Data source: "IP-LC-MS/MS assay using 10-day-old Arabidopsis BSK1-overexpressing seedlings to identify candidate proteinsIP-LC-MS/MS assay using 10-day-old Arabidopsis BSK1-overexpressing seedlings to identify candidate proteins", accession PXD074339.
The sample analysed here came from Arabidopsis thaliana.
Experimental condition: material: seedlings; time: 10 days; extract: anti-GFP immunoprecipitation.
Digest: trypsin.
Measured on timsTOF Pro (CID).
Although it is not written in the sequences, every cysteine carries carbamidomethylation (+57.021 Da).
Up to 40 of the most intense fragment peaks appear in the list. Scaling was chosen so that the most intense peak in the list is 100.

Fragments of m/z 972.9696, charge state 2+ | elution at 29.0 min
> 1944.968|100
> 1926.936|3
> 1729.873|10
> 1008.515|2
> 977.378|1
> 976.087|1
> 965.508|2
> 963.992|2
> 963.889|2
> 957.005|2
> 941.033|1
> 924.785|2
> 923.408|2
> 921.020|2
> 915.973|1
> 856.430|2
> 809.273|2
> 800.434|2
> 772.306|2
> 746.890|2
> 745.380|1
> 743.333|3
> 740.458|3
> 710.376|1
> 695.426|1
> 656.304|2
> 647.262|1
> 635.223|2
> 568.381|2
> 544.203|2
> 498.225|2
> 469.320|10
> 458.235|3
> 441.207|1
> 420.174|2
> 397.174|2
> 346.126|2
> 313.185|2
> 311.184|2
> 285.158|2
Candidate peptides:
  NTIESESESDIDGVPKPK [about even]
Measured neutral mass: 1943.925 Da
Fragment annotation:
- y4, 469.320
- y5, 568.381
- b7-H2O, 743.333
- y16-H2O++, 856.430
- y16, 1729.873